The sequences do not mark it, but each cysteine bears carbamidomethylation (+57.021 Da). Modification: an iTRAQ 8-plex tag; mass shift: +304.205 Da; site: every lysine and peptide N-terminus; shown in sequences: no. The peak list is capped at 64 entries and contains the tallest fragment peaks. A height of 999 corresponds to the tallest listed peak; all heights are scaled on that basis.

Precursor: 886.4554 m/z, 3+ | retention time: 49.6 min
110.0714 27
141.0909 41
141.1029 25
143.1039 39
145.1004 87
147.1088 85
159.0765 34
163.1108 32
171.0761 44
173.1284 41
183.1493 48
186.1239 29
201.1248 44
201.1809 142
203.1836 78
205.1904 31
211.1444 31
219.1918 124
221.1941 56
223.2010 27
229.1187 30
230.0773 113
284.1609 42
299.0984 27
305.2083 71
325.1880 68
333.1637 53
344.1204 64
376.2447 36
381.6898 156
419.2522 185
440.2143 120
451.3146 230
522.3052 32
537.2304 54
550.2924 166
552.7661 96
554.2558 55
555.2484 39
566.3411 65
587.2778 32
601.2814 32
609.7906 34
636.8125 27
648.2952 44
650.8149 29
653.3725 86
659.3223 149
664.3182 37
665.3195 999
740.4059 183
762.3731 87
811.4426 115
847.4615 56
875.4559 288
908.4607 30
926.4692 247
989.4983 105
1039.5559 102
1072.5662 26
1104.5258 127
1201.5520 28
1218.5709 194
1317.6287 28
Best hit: NMDPLNDNVTSLLN(deam)ASSDK
Assignment confidence: 99%
Elemental formula: C97[13C]14H185N29[15N]2O41S
Precursor error: -1.2 ppm
Share of listed intensity explained: 68%
Cleavages seen: 16 of 18
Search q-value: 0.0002
Protein: Myosin-11 (MYH11, A0A452E5B5)
Location: 595-613
Protein's organism: Capra hircus
Measured neutral mass: 2656.344 Da
Fragment assignments:
| m/z | ion |
|---|---|
| 451.3146 | y1 |
| 566.3411 | y2 |
| 653.3725 | y3 |
| 740.4059 | y4 |
| 811.4426 | y5 |
| 926.4692 | y6 |
| 1039.5559 | y7 |
| 419.2522 | b1 |
| 550.2924 | b2 |
| 665.3195 | b3 |
| 762.3731 | b4 |
| 875.4559 | b5 |
| 989.4983 | b6 |
| 1104.5258 | b7 |
| 1218.5709 | b8 |
| 1317.6287 | b9 |
| 908.4607 | y6-H2O |
| 648.2952 | b3-NH3 |
| 1201.5520 | b8-NH3 |
| 522.3052 | a2 |
| 847.4615 | a5 |
| 159.0765 | internal-AS |
| 183.1493 | internal-PL-CO |
| 211.1444 | internal-PL |
| 229.1187 | internal-LN(deam) |
| 230.0773 | internal-ND |
| 325.1880 | internal-PLN |
| 344.1204 | internal-NDN |
| 440.2143 | internal-DPLN |
| 554.2558 | internal-PLNDN |

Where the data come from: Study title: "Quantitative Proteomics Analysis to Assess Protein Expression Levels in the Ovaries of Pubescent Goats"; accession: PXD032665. The biological material was derived from Capra hircus. The sample: strain: Anhui white goat; material: ovary; itraq mix: prepubertal and pubertal ovaries. Proteins were digested with trypsin. Tandem mass spectra were obtained on Q Exactive HF.